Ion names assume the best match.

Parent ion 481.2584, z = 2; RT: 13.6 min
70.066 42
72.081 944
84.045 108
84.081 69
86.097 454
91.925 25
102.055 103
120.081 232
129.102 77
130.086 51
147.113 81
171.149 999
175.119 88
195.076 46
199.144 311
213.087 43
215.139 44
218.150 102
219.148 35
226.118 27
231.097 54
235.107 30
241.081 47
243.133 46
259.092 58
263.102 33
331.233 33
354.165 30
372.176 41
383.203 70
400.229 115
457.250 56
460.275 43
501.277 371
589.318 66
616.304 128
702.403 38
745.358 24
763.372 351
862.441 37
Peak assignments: 70.066 P immonium; 72.081 V immonium; 84.045 Q-NH3 immonium; 120.081 F immonium; 171.149 a2; 175.119 y1; 199.144 b2; 226.118 internal PQ; 235.107 internal FD-CO; 263.102 internal FD; 383.203 y3-NH3; 400.229 y3; 501.277 y4; 616.304 y5; 745.358 y6-H2O; 763.372 y6; 862.441 y7
Hits:
#1 VVFDTPQR | 99%
Modified residues: none
Formula: C43H68N12O13
Error: -0.7 ppm
Share of listed intensity explained: 70%
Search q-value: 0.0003
Source protein: tRNA-specific 2-thiouridylase MnmA (mnmA, A3DDC8)
Location: 329-336
Precursor neutral mass: 960.502 Da

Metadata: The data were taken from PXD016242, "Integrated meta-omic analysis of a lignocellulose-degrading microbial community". Sample conditions: organism: SEM1b microbial consortium (Ruminiclostridium thermocellum, Coprothermobacter proteolyticus, Methanothermobacter thermautotrophicus and others); material: cells from culture; medium: spruce cellulose medium; time: 18 h. The peptides come from proteins digested with trypsin. Note that the data were acquired on Q Exactive with HCD fragmentation.